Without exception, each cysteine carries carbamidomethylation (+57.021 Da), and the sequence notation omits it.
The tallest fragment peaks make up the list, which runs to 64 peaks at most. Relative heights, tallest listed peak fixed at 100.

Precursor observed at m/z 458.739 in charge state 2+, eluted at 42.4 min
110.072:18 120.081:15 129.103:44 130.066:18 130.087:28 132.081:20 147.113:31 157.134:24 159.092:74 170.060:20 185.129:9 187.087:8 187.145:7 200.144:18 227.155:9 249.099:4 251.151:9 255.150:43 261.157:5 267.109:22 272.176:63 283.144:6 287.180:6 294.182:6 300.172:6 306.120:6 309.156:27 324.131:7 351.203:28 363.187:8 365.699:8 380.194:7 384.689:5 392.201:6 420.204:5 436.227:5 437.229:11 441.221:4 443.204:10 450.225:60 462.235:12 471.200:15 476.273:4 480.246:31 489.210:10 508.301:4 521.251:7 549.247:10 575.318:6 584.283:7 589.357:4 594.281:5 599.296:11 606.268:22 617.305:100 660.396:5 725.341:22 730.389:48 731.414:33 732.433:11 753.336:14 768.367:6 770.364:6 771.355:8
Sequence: WLHEGFK - 99%
Mods: none
Molecular formula: C45H61N11O10
Calculated monoisotopic mass: 915.4603 Da
Explained intensity: 63%
Backbone bonds with an ion: 6 of 6
Source protein: Guanylate-binding protein 6 (GBP6, Q6ZN66)
Protein positions: 559-565
Species: Homo sapiens
Measured neutral mass: 915.463 Da
Peak labels:
mz,ion
110.07,H immonium
120.08,F immonium
129.10,y1-H2O+
130.09,y1-NH3+
147.11,y1+
159.09,W immonium
249.10,int. HE-H2O
251.15,int. LH
267.11,int. HE
272.18,a2+
294.18,y2+
300.17,b2+
306.12,int. HEG-H2O
309.16,y5++
324.13,int. HEG
351.20,y3+
365.70,y6++
380.19,int. LHE
437.23,b3+
450.23,p-NH3++
462.24,y4-H2O+
471.20,int. HEGF
480.25,y4+
599.30,y5-H2O+
617.31,y5+
730.39,y6+
770.36,b6+

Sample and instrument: Sample source (organism): Homo sapiens. Which fragmentation method? HCD.